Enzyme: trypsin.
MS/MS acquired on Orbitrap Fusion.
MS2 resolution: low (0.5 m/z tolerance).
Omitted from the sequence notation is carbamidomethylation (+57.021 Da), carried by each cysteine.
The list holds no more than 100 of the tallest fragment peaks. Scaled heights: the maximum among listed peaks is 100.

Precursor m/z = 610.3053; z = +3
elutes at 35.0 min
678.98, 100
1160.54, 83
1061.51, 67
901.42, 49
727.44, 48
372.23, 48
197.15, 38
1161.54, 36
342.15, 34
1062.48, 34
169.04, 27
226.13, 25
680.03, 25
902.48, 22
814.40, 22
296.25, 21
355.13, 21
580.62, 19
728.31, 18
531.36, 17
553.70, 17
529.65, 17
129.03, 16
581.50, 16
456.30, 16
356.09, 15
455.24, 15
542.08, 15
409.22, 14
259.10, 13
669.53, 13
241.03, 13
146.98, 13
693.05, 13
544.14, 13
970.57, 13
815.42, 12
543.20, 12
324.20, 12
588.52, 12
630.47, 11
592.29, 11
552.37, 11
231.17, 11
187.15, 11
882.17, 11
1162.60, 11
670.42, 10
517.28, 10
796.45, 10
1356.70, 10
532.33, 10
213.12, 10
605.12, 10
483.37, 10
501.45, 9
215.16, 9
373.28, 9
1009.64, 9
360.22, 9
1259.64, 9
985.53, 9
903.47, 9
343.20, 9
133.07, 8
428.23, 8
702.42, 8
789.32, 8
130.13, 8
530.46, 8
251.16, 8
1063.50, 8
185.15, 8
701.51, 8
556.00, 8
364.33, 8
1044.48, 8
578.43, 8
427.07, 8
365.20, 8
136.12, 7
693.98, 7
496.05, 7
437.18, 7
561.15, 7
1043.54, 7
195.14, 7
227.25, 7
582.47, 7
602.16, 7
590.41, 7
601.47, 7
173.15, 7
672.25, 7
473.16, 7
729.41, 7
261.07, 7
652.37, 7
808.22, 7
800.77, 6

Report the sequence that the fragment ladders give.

The precursor sits at m/z 610.3053 with charge 3+, so the neutral mass is 1827.894 Da.

y ions: C-terminus first, starting mass water plus a proton (19.018):
y1 146.98: +127.96 = K/Q
y3 372.23: +225.25 = maybe K/Q + P; order not shown
y? 727.44: +355.21 = a gap, not read here
y? 814.40: +86.96 = S
y? 901.42: +87.02 = S
y? 1061.51: +160.09 = C(+57.02)
y? 1160.54: +99.03 = V
y? 1259.64: +99.10 = V
y? 1356.70: +97.06 = P
MH+ - last y ion: 472.20 = a gap, not read here

b series from the N-terminal end, starting value H+ (1.007):
b2 259.10: +258.09 = possibly E + E
b3 360.22: +101.12 = T
b4 473.16: +112.94 = L/I

Result: (258.09 Da)TLPVVCSS(355.21 Da)(225.25 Da)(K/Q), incomplete where a mass is shown. I and L are not distinguished.

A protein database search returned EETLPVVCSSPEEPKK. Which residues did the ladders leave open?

258.09 = EE (calculated 258.085)
355.21 = PEE (calculated 355.138)
225.25 = PK (calculated 225.148)
The peptide's calculated mass is 1827.892 Da.

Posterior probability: 0.99
Explained peaks:
ion	m/z
y1	146.98
y3	372.23
y4++	251.16
y6	727.44
y6++	364.33
y7	814.40
y8	901.42
y9	1061.51
y9++	531.36
y10	1160.54
y10++	580.62
y11	1259.64
y12	1356.70
y12++	678.98
b2	259.10
b3	360.22
b4	473.16
y9-H2O	1043.54
y9-NH3	1044.48
b2-H2O	241.03
b3-H2O	342.15
b4-H2O	455.24
a2	231.17
y11++ or y5	630.47
y3 isotope	373.28
y6 isotope	728.31
y7 isotope	815.42
y8 isotope	902.48
y9 isotope	1062.48
y10 isotope	1161.54